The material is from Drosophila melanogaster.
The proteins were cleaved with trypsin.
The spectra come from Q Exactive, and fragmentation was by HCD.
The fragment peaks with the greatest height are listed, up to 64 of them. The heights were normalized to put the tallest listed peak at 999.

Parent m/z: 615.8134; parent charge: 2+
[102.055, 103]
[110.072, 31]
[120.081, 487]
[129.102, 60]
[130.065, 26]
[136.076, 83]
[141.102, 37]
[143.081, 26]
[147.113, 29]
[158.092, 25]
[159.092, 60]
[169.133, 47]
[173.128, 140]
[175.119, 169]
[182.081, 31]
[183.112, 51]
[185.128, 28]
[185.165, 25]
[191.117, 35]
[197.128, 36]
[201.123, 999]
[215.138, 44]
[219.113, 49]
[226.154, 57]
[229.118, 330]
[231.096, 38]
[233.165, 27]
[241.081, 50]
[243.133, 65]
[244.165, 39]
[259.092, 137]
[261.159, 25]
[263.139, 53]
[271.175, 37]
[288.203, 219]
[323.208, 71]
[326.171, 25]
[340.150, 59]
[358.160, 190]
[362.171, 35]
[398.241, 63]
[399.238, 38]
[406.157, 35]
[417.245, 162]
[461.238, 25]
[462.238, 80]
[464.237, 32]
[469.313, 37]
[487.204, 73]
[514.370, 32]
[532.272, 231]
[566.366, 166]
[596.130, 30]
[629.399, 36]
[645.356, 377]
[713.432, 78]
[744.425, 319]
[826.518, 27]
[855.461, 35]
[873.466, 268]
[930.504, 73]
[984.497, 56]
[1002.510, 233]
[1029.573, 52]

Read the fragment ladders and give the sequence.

From precursor m/z 615.8134 and charge 2+, the neutral mass comes to 1229.612 Da.

y-ion ladder, read starting at the C-terminus, from H2O plus a proton (19.018):
y1 175.119: +156.101 = R
y2 288.203: +113.084 = L/I
y3 417.245: +129.042 = E
y4 532.272: +115.027 = D
y5 645.356: +113.084 = L/I
y6 744.425: +99.069 = V
y7 873.466: +129.041 = E
y8 1002.510: +129.044 = E
Final y -> MH+: 228.11 = perhaps D + L/I, or E + V, or M + P (order unknown)

For the b series, read from the N-terminus and start from a proton (1.007):
b2 229.118: +228.111 = perhaps D + L/I, or E + V, or M + P (order unknown)
b3 358.160: +129.042 = E
b4 487.204: +129.044 = E

Reading, N- to C-terminus: <228.111>EEVLDELR (unresolved stretches are given as masses). L stands for leucine or isoleucine, which have the same mass.

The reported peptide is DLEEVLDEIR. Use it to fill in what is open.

DL accounts for the 228.111 gap (calc. 228.111).
Calculated mass 1229.614 Da; observed 1229.612 Da.

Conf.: 99%
Explained peaks:
175.12 → y1+
288.20 → y2+
417.25 → y3+
532.27 → y4+
645.36 → y5+
744.43 → y6+
873.47 → y7+
1002.51 → y8+
229.12 → b2+
358.16 → b3+
487.20 → b4+
158.09 → y1-NH3+
271.18 → y2-NH3+
399.24 → y3-H2O+
855.46 → y7-H2O+
984.50 → y8-H2O+
340.15 → b3-H2O+
201.12 → a2+
215.14 → internal-LE-CO
231.10 → internal-EE-CO
241.08 → internal-EE-H2O
243.13 → internal-LE
259.09 → internal-EE
102.06 → Imm-E